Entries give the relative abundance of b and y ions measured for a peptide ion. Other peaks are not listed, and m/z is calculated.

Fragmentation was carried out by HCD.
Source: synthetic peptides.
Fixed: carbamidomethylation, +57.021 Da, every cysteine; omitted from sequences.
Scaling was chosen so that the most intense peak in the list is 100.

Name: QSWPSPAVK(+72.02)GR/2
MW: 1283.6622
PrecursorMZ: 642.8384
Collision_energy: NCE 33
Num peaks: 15
175.119 5 y1+
216.098 15 b2+
232.140 5 y2+
350.211 17 y6++
393.727 4 y7++
402.177 13 b3+
432.257 5 y3+
442.253 4 y8++
531.325 4 y4+
602.362 5 y5+
699.415 32 y6+
786.447 15 y7+
883.500 100 y8+
1069.579 11 y9+
1156.611 3 y10+

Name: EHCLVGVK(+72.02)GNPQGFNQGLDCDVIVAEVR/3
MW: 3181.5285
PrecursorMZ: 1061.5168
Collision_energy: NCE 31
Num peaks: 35
175.119 60 y1+
267.109 32 b2+
274.187 54 y2+
287.171 1 y5++
393.248 2 y7++
403.230 28 y3+
474.267 100 y4+
573.336 74 y5+
583.785 4 b10++
644.832 2 y11++
686.420 71 y6+
696.313 72 b6+
785.488 12 y7+
794.393 3 y14++
795.382 10 b7+
798.385 3 b14++
855.407 2 b15++
867.928 10 y15++
896.438 3 y16++
900.515 27 y8+
947.947 2 b17++
1052.519 41 b9+
1194.584 2 y21++
1249.065 1 b22++
1263.615 10 b11+
1272.629 6 y23++
1288.657 13 y11+
1305.607 2 b23++
1345.678 26 y12+
1355.142 11 b24++
1390.660 6 b25++
1448.695 15 b13+
1455.182 5 b26++
1587.780 2 y14+
2016.981 2 y18+

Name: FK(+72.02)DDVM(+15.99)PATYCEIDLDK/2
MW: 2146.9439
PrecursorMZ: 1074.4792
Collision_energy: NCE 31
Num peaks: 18
147.113 100 y1+
262.140 53 y2+
348.192 99 b2+
375.224 52 y3+
463.219 99 b3+
490.251 52 y4+
578.246 87 b4+
578.763 16 y9++
732.377 19 y6+
785.860 17 y13++
824.349 42 b6+
829.857 59 b13++
887.371 40 b14++
921.402 35 b7+
943.913 21 b15++
1000.945 40 y16++
1416.581 5 b11+
1545.624 11 b12+

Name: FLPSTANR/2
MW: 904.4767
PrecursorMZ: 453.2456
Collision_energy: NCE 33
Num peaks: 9
175.119 9 y1+
261.160 5 b2+
289.162 2 y2+
323.169 38 y6++
360.199 6 y3+
461.247 26 y4+
548.279 63 y5+
645.331 100 y6+
758.416 1 y7+

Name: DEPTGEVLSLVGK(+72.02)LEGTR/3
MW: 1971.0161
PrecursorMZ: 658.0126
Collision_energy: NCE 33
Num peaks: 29
175.119 7 y1+
245.077 14 b2+
276.167 3 y2+
288.161 1 y5++
333.188 23 y3+
342.130 1 b3+
388.219 3 y6++
416.730 2 y7++
443.177 1 b4+
462.231 25 y4+
466.264 4 y8++
500.199 1 b5+
575.315 31 y5+
629.241 6 b6+
728.310 8 b7+
775.431 15 y6+
832.452 100 y7+
841.394 3 b8+
864.481 2 y16++
928.426 5 b9+
931.521 35 y8+
1041.510 2 b10+
1044.605 8 y9+
1131.637 15 y10+
1140.578 1 b11+
1197.600 1 b12+
1244.721 8 y11+
1343.789 2 y12+
1529.853 2 y14+

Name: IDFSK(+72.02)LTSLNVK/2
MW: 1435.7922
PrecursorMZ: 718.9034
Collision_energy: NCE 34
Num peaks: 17
147.113 25 y1+
229.118 53 b2+
246.181 14 y2+
360.224 28 y3+
376.187 11 b3+
463.219 4 b4+
473.308 15 y4+
487.798 6 y8++
531.314 3 y9++
560.340 39 y5+
661.388 98 y6+
663.335 7 b5+
774.472 100 y7+
974.588 42 y8+
1061.620 57 y9+
1208.688 20 y10+
1323.715 21 y11+

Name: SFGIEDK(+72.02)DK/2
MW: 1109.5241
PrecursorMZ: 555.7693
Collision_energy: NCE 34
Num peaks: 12
147.113 7 y1+
235.108 25 b2+
262.140 7 y2+
292.129 26 b3+
405.213 1 b4+
462.256 17 y3+
512.253 1 y8++
577.283 21 y4+
706.325 46 y5+
819.409 11 y6+
876.431 100 y7+
1023.499 2 y8+

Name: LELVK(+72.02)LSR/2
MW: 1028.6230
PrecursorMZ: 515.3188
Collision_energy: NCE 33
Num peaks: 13
175.119 13 y1+
243.134 57 b2+
262.151 11 y2+
288.179 2 y4++
337.713 4 y5++
356.218 12 b3+
375.235 20 y3+
394.255 5 y6++
455.286 1 b4+
575.351 59 y4+
674.420 56 y5+
787.504 100 y6+
916.546 34 y7+

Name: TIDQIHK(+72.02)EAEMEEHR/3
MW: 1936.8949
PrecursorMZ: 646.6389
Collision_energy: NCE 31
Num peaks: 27
156.593 1 y2++
175.119 12 y1+
215.139 100 b2+
330.166 4 b3+
351.155 1 y5++
415.677 1 y6++
441.220 2 y3+
451.195 1 y7++
458.225 3 b4+
554.785 1 b9++
570.263 1 y4+
615.775 1 y9++
684.304 6 y10++
701.304 6 y5+
708.367 1 b6+
740.846 2 y11++
804.875 1 y12++
830.346 1 y6+
862.389 13 y13++
901.383 2 y7+
918.931 1 y14++
1030.426 6 y8+
1037.526 1 b8+
1108.563 1 b9+
1230.542 1 y9+
1237.606 1 b10+
1367.601 1 y10+

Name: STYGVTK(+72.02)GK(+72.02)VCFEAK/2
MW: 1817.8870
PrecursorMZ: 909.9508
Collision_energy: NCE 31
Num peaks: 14
147.113 100 y1+
189.087 28 b2+
218.150 53 y2+
352.150 30 b3+
409.172 84 b4+
494.261 49 y4+
505.752 6 y8++
508.240 40 b5+
583.309 6 b10++
609.288 20 b6+
654.292 11 y5+
809.404 9 b7+
1467.751 3 y12+
1672.789 11 b14+

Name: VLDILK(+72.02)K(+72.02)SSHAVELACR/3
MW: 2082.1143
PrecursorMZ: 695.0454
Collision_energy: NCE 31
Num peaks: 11
175.119 100 y1+
213.160 20 b2+
328.187 50 b3+
409.713 5 y7++
519.271 2 y4+
521.759 2 y9++
554.355 2 b5+
648.313 6 y5+
754.471 1 b6+
818.419 7 y7+
955.009 1 b16++